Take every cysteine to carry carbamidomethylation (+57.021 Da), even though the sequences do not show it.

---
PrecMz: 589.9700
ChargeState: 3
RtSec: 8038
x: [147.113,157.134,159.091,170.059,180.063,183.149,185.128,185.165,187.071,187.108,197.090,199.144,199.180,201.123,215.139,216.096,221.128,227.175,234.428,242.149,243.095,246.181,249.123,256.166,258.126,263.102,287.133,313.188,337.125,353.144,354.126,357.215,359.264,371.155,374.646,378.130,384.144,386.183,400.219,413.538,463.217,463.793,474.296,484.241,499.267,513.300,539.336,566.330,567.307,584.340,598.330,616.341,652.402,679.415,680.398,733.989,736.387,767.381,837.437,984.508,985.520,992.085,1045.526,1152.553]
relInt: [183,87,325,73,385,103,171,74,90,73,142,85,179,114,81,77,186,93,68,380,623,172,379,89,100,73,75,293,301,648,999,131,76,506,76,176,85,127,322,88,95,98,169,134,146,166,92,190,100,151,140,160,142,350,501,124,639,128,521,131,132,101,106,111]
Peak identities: y(1) +K at 147.11; y(2) +V at 246.18; y(3) +I at 359.26; y(4) +D at 474.30; y(6) +FD at 736.39; y(7) +T at 837.44; y(8) +F at 984.51; b(2) +WA at 258.13; b(3) +Q at 386.18; b(4) +L at 499.27; b(5) +V at 598.33; y(8)-NH3 2+ at 484.24; y(10)-H2O at 1152.55; b(7)-NH3 at 767.38; int(AQL) at 313.19; int(FDD) at 378.13; immonium W at 159.09
ID: WAQLVGEFTFDDIVK (confident)
Modified residues: none | Molecular formula: C84H122N18O24 | Explained intensity: 28% | Bond coverage: 11 of 14 | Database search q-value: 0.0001 | Order not fixed by the main ion series: W1-A2, G6-E7, F10-D11

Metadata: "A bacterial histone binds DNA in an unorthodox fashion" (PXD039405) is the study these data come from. Experimental condition: organism: Bdellovibrio bacteriovorus; material: cells; extract: whole cell extract; method: Q Exactive, HCD, 120 min gradient. Proteolysis was carried out with trypsin. Ions fragmented via HCD.